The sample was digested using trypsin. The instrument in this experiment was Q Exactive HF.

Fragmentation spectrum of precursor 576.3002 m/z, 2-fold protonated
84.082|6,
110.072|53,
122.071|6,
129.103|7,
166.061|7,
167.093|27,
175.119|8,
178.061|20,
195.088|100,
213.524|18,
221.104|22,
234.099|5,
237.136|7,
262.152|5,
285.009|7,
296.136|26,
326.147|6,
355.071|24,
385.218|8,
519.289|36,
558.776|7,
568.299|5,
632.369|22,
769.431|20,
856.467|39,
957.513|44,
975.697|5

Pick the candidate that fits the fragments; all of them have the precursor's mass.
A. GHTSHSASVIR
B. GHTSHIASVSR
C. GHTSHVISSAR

(B)
Number of matched b and y ions: 8 for A, 10 for B and 8 for C.

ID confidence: very strong, 99%
Matched peaks:
110.072 → imm. H
167.093 → a2
175.119 → y1
195.088 → b2
262.152 → y2
296.136 → b3
326.147 → internal HTS
385.218 → y7^2+
519.289 → y5
632.369 → y6
769.431 → y7
856.467 → y8
957.513 → y9